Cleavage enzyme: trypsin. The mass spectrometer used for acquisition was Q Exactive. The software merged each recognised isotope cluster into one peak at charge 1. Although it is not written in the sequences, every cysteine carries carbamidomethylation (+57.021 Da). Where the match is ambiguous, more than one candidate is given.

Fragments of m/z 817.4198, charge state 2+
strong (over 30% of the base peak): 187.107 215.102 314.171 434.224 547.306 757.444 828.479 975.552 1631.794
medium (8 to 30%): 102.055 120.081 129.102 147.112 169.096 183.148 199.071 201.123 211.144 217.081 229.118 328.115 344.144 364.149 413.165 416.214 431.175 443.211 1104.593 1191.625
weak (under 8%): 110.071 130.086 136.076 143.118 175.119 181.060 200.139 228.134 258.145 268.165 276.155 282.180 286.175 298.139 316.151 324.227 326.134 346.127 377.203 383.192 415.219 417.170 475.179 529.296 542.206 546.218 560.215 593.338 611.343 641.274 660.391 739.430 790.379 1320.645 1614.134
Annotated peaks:
y1: 147.11
y2: 276.16
y3: 377.20
y4: 434.22
y5: 547.31
y6: 660.39
y7: 757.44
y8: 828.48
y9: 975.55
y10: 1104.59
y11: 1191.63
b2: 215.10
b3: 314.17
b4: 443.21
y1-H2O: 129.10
y1-NH3: 130.09
y2-H2O: 258.15
y4-H2O: 416.21
y5-H2O: 529.30
y7-H2O: 739.43
b6-H2O: 641.27
a2: 187.11
a3: 286.18
a4: 415.22
internal AP: 169.10
internal PI-CO: 183.15
internal ES-H2O: 199.07
internal VE-CO: 201.12
internal PI: 211.14
internal ES: 217.08
internal VE: 229.12
internal API: 282.18
internal VES-H2O: 298.14
internal VES: 316.15
internal PII: 324.23
internal DVE-H2O: 326.13
internal DVE: 344.14
internal SEF: 364.15
internal DVES: 431.18
internal PIIGTE: 611.34
E immonium: 102.06
F immonium: 120.08
Leading candidate: VDVESEFAPIIGTEK (almost certain, 99%)
Modifications: none
Calculated monoisotopic mass: 1632.8247 Da
Precursor error: +0.2 ppm
Bond coverage: 13 of 14
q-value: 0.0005
Observed mass: 1632.825 Da